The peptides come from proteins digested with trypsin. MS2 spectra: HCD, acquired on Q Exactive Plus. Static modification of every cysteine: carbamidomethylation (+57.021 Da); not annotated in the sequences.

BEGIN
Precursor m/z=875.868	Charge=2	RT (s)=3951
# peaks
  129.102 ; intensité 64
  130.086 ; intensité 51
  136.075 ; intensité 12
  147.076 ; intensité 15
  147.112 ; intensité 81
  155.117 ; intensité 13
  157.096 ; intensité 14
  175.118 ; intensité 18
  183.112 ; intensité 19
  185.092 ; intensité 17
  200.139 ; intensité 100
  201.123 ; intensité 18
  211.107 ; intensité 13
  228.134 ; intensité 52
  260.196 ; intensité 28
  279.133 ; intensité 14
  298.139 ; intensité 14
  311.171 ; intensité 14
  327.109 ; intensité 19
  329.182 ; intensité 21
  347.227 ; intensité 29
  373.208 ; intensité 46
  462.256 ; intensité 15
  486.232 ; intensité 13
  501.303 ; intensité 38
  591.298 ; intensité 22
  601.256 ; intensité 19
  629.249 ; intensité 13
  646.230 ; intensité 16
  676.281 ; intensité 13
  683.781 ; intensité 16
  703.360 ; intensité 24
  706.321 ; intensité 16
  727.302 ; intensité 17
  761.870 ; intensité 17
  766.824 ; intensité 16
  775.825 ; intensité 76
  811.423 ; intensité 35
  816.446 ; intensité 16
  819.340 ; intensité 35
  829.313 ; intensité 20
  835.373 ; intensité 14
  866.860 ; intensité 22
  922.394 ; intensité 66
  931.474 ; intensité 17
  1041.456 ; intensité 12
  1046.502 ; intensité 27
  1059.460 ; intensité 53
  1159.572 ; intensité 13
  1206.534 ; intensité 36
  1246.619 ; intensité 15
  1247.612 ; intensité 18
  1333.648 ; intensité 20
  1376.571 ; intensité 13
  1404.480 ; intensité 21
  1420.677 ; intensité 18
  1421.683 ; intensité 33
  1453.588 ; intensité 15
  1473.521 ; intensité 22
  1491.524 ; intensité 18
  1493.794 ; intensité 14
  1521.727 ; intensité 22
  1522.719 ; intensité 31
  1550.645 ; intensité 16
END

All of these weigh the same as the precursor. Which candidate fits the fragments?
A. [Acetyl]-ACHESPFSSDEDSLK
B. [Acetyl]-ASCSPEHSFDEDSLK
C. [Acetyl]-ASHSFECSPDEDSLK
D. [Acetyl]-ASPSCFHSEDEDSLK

Answer: D
The number of matched b and y ions is 9 for A, 12 for B, 11 for C and 20 for D.

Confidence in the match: 0.99
Marked peaks:
m/z 147.112: y1
m/z 260.196: y2
m/z 347.227: y3
m/z 462.256: y4
m/z 591.298: y5
m/z 706.321: y6
m/z 835.373: y7
m/z 922.394: y8
m/z 1059.460: y9
m/z 1206.534: y10
m/z 683.781: y11(2+)
m/z 1453.588: y12
m/z 727.302: y12(2+)
m/z 1550.645: y13
m/z 775.825: y13(2+)
m/z 819.340: y14(2+)
m/z 298.139: b3
m/z 829.313: b7
m/z 1404.480: b12
m/z 1491.524: b13
m/z 129.102: y1-18
m/z 130.086: y1-17
m/z 1041.456: y9-18
m/z 766.824: y13-18(2+)
m/z 1473.521: b13-18
m/z 866.860: p-18(2+)
m/z 157.096: int. SP-28
m/z 183.112: int. SL-18
m/z 185.092: int. SP
m/z 201.123: int. SL
m/z 629.249: int. PSCFH